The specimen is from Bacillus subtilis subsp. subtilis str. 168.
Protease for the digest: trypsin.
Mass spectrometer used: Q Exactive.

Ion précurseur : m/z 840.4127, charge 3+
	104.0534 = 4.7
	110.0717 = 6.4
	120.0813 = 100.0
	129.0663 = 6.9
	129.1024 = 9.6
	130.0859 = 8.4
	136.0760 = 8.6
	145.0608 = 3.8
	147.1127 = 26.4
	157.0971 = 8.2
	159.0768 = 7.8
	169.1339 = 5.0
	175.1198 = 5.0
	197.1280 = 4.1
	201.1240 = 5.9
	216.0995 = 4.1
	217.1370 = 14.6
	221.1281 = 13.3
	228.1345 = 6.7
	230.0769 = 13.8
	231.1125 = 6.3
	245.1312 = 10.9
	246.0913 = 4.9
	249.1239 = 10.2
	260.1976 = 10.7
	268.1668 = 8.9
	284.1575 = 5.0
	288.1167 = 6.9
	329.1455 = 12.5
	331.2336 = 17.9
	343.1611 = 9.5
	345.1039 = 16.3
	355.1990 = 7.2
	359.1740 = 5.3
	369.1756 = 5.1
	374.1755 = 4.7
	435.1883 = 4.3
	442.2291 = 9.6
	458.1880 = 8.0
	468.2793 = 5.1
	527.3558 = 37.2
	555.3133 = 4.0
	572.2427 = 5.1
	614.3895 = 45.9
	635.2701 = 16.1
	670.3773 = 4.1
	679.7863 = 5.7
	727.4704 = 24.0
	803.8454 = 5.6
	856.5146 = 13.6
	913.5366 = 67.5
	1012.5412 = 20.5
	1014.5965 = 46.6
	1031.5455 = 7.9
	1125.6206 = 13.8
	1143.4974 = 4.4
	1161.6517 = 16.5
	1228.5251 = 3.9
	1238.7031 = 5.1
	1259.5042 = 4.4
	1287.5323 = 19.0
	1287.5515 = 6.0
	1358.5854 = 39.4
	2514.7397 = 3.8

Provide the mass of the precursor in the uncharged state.
The expression (m/z − 1.00728) × 3 evaluates to 2518.216 Da.

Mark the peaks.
[(120.0813, "immonium F"), (913.5366, "y(9)"), (1014.5965, "y(10)"), (614.3895, "y(6)"), (1358.5854, "b(13)"), (527.3558, "y(5)"), (147.1127, "y(1)"), (727.4704, "y(7)"), (331.2336, "y(3)"), (1161.6517, "y(11)"), (635.2701, "b(12)-18^2+"), (856.5146, "y(8)"), (221.1281, "internal-FT-28"), (260.1976, "y(2)"), (249.1239, "internal-FT"), (129.1024, "a(2)"), (268.1668, "internal-PVA"), (130.0859, "y(1)-17"), (157.0971, "b(2)"), (159.0768, "internal-TG"), (355.1990, "internal-SPVA"), (288.1167, "internal-TGE"), (129.0663, "internal-GA"), (228.1345, "b(3)"), (110.0717, "immonium H"), (231.1125, "internal-FT-18"), (1287.5515, "b(12)"), (201.1240, "internal-IS"), (679.7863, "b(13)^2+"), (803.8454, "b(15)^2+"), (572.2427, "b(10)^2+"), (169.1339, "internal-PV-28"), (246.0913, "internal-NM"), (104.0534, "immonium M"), (1143.4974, "b(10)"), (435.1883, "internal-FTGE"), (216.0995, "internal-SGA"), (197.1280, "internal-PV"), (145.0608, "internal-SG")]

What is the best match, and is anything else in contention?
VGAQNMHFEESGAFTGEISPVALK
ID confidence: firm, 99%
Other possibilities: none close

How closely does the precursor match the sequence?
The computed m/z is 840.4127; the error is therefore 0.0 ppm.

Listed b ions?
b2, b3, b10, b12, b13 and b15.

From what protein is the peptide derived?
Triosephosphate isomerase (tpiA, P27876), residues 61 to 84.

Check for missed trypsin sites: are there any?
Count: 0.